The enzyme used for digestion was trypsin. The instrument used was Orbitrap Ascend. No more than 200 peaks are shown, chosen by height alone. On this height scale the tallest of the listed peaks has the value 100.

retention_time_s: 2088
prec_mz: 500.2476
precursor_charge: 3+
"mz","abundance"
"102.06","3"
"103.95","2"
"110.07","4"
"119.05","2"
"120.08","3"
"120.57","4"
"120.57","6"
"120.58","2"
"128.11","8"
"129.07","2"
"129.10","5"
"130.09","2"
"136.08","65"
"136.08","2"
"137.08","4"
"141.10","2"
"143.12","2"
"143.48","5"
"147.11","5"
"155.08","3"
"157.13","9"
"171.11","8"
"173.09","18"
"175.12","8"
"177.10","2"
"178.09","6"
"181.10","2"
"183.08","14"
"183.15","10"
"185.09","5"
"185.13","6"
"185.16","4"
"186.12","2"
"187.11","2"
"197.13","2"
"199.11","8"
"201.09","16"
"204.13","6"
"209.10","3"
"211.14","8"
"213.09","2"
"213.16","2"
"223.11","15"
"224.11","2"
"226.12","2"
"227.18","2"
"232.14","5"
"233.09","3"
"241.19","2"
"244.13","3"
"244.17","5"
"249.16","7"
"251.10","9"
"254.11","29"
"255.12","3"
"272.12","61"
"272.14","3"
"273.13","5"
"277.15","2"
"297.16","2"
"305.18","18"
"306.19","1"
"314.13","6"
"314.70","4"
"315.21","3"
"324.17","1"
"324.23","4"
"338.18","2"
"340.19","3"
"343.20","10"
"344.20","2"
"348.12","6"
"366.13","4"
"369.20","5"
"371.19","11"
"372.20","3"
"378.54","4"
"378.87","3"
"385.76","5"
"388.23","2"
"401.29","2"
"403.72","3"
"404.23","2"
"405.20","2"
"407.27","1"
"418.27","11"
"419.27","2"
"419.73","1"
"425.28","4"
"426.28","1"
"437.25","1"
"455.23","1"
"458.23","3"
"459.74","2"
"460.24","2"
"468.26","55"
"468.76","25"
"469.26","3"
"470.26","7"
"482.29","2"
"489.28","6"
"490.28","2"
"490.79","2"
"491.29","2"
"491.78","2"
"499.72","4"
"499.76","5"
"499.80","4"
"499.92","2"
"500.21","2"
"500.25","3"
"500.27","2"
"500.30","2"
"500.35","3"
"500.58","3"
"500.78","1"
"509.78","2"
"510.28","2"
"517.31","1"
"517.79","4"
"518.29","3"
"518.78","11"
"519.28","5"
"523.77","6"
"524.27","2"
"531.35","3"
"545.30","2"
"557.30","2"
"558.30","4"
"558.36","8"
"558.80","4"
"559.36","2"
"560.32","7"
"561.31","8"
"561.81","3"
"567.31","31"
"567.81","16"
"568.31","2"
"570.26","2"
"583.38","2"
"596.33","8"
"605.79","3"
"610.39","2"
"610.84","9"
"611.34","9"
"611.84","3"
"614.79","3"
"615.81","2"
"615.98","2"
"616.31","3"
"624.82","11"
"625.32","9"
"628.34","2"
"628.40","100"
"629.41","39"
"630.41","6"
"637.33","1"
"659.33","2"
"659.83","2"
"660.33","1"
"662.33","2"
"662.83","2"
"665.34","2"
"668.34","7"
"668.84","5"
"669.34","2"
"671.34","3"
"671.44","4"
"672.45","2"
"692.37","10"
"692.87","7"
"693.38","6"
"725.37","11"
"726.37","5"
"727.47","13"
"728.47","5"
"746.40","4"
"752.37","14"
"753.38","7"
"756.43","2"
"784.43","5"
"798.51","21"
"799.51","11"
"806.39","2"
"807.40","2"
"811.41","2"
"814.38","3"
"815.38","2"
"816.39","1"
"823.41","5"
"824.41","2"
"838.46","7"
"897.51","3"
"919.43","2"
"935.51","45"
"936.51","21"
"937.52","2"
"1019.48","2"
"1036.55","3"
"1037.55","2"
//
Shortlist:
1. YSDPTPLENLHGR: very high, 99%
Chemical formula: C65H99N19O22
Mass error: -0.2 ppm
Bonds covered: 12 of 12
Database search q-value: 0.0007
Explained peaks: 136.08 is immonium Y; 468.26 is y(8)++; 935.51 is y(8); 567.31 is y(10)++; 468.76 is y(8)++ isotope; 936.51 is y(8) isotope; 567.81 is y(10)++ isotope; 223.11 is a(2); 725.37 is y(6); 624.82 is y(11)++; 518.78 is y(9)++; 251.10 is b(2); 625.32 is y(11)++ isotope; 175.12 is y(1); 596.33 is y(5); 470.26 is int. LENL; 668.34 is y(12)++; 838.46 is y(7); 348.12 is b(3)-H2O; 314.13 is int. DPT; 369.20 is y(3); 668.84 is y(12)++ isotope; 232.14 is y(2); 726.37 is y(6) isotope; 519.28 is y(9)++ isotope; 366.13 is b(3); 110.07 is immonium H; 378.54 is y(10)+++; 137.08 is immonium Y isotope; 558.80 is y(10)-H2O++ isotope; 558.30 is y(10)-H2O++; 340.19 is int. PLE; 102.06 is immonium E; 1036.55 is y(9); 616.31 is y(11)-NH3++; 233.09 is b(2)-H2O; 469.26 is y(8)++ 2nd isotope; 378.87 is y(10)+++ isotope; 500.25 is precursor+++; 459.74 is y(8)-NH3++; 659.33 is y(12)-H2O++; 568.31 is y(10)++ 2nd isotope; 510.28 is y(9)-H2O++ isotope; 460.24 is y(8)-NH3++ isotope; 482.29 is y(4); 669.34 is y(12)++ 2nd isotope; 659.83 is y(12)-H2O++ isotope; 224.11 is a(2) isotope; 615.81 is y(11)-H2O++; 509.78 is y(9)-H2O++; 937.52 is y(8) 2nd isotope; 419.73 is y(7)++; 660.33 is y(12)-H2O++ 2nd isotope